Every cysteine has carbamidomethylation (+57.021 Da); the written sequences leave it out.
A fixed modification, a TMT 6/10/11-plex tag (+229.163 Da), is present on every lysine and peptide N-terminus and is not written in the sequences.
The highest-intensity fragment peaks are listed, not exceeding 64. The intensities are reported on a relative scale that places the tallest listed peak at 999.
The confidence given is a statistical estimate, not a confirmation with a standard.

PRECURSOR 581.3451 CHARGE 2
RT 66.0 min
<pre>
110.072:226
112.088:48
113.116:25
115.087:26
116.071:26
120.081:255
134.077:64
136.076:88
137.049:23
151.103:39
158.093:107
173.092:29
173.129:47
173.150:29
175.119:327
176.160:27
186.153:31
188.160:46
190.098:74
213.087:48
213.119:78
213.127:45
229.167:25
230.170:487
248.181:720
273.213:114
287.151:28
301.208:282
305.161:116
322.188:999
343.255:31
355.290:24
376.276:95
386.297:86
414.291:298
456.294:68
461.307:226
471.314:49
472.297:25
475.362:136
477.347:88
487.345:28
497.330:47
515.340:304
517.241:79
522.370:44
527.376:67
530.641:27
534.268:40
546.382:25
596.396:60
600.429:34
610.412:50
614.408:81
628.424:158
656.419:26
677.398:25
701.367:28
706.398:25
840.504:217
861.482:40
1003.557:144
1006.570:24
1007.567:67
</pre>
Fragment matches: 112.088 imm. R-NH3 | 120.081 imm. F | 158.093 y1-NH3+ | 175.119 y1+ | 213.087 int. PD | 230.170 intact tag | 273.213 a1+ | 301.208 b1+ | 305.161 y2-NH3+ | 322.188 y2+ | 386.297 a2+ | 414.291 b2+ | 487.345 a3+ | 497.330 b3-H2O+ | 515.340 b3+ | 517.241 y4-NH3+ | 534.268 y4+ | 600.429 a4+ | 610.412 b4-H2O+ | 628.424 b4+ | 840.504 b6+ | 861.482 y7+
Hits:
  ALTLPDFR (prob. 99%)
Molecular formula: C51[13C]4H89N12[15N]O14
Calculated mass: 1160.6756 Da
Error: -0.0 ppm
Intensity explained: 57%
Backbone bonds with an ion: 6 of 7
Protein: Probable phosphoketolase (Synpcc7942_2080, Q31LF9)
Location: 378-385
Species: Synechococcus elongatus
Observed mass: 1160.676 Da

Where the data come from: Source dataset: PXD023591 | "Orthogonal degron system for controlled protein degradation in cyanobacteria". Source organism: Synechococcus elongatus PCC 7942 = FACHB-805. Sample details: strain: PCC 7942; method: TMT labelling, nanoLC-MS/MS Q Exactive HF-X, HCD DDA; mixed conditions: uninduced, 2 h induced, 4 h induced degron system (3 replicates each). Peptides were generated by digestion with trypsin.